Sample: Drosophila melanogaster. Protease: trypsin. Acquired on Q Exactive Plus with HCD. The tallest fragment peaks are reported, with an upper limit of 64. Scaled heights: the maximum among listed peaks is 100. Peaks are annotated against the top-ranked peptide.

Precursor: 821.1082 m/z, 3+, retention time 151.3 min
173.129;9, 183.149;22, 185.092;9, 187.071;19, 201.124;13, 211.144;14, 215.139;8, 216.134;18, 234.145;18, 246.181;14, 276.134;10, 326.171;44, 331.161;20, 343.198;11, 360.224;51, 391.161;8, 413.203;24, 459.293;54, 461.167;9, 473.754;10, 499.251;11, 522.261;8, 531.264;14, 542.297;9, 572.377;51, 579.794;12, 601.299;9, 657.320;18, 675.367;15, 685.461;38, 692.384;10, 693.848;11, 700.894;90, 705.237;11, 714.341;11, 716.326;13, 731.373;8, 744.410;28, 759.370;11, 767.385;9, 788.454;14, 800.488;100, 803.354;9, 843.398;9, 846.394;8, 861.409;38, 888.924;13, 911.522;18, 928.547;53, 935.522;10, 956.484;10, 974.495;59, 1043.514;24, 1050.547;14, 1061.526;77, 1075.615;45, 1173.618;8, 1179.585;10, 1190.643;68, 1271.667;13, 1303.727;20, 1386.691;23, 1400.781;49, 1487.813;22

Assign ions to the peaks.
- 173.129: internal IS-CO
- 183.149: internal PL-CO
- 185.092: internal SP
- 201.124: internal IS
- 211.144: internal PL
- 216.134: b_2
- 246.181: y_2
- 276.134: internal FQ
- 326.171: internal PLD
- 331.161: b_3
- 343.198: y_3-NH3
- 360.224: y_3
- 391.161: internal DFQ
- 413.203: internal SPLD
- 459.293: y_4
- 499.251: b_5
- 522.261: b_11-H2O^2
- 531.264: b_11^2
- 572.377: y_5
- 579.794: b_12^2
- 601.299: internal PLDFQ
- 657.320: b_7
- 685.461: y_6
- 692.384: y_12-NH3^2
- 693.848: b_14^2
- 700.894: y_12^2
- 714.341: b_8
- 716.326: internal PLDFQD
- 744.410: y_13^2
- 767.385: b_15^2
- 800.488: y_7
- 843.398: b_9-H2O
- 861.409: b_9
- 888.924: b_17^2
- 911.522: y_8-NH3
- 928.547: y_8
- 956.484: b_10-H2O
- 974.495: b_10
- 1043.514: b_11-H2O
- 1061.526: b_11
- 1075.615: y_9
- 1173.618: y_10-NH3
- 1190.643: y_10
- 1271.667: b_13
- 1303.727: y_11
- 1386.691: b_14
- 1400.781: y_12
- 1487.813: y_13

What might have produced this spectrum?
SKDPAGTGFISPLDFQDIIVNVK - 0.99

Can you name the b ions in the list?
b2, b3, b5, b7, b8, b9, b10, b11, b12, b13, b14, b15 and b17.

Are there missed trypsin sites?
The enzyme failed to cut after K2, giving a count of 1.